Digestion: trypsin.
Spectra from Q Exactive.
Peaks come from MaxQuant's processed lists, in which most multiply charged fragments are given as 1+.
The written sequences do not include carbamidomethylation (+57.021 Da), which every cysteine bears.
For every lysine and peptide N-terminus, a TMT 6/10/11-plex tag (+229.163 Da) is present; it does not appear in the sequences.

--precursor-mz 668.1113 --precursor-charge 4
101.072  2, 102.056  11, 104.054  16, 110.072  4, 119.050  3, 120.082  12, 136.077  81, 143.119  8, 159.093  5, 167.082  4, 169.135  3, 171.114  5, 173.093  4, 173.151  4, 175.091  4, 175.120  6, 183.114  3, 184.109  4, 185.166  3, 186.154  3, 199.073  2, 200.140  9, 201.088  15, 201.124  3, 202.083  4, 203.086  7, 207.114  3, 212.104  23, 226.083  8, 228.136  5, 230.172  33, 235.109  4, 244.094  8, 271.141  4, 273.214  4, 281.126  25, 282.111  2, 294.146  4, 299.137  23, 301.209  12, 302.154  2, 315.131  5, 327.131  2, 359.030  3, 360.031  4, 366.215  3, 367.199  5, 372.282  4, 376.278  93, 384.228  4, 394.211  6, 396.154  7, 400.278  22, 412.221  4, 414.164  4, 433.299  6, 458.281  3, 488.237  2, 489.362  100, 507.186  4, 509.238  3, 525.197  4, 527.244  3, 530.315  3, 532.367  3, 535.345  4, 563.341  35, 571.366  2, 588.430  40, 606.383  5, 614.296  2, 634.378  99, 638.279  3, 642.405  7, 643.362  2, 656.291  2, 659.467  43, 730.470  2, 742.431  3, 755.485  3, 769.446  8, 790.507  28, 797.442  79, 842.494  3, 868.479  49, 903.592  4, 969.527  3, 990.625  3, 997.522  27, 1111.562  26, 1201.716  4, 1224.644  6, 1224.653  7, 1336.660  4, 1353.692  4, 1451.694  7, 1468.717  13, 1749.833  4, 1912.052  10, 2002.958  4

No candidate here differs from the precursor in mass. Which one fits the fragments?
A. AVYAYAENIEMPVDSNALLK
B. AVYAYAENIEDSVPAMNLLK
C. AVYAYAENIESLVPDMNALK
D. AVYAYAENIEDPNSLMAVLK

Select D (AVYAYAENIEDPNSLMAVLK). Matches (b and y ions) = 12 for A, 14 for B, 12 for C and 19 for D.

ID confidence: 0.99
Peak assignments:
376.278  y1
489.362  y2
588.430  y3
659.467  y4
790.507  y5
903.592  y6
990.625  y7
1201.716  y9
301.209  b1
400.278  b2
563.341  b3
634.378  b4
797.442  b5
868.479  b6
997.522  b7
1111.562  b8
1224.644  b9
1353.692  b10
1468.717  b11
1336.660  b10-NH3
1451.694  b11-NH3
1749.833  b14-NH3
273.214  a1
372.282  a2
535.345  a3
606.383  a4
769.446  a5
969.527  a7
143.119  internal-AV-CO
171.114  internal-AV
173.093  internal-AE-CO
175.091  internal-MA-CO
183.114  internal-SL-H2O
184.109  internal-PN-CO
200.140  internal-NI-CO
201.088  internal-AE
201.124  internal-SL
202.083  internal-NS
203.086  internal-MA
207.114  internal-YA-CO
212.104  internal-PN
226.083  internal-EN-H2O
228.136  internal-NI
235.109  internal-YA
244.094  internal-EN
281.126  internal-PNS-H2O
299.137  internal-PNS
302.154  internal-MAV
315.131  internal-AEN
327.131  internal-DPN
412.221  internal-PNSL
414.164  internal-DPNS
614.296  internal-PNSLMA
102.056  imm. E
104.054  imm. M
136.077  imm. Y
230.172  cleaved tag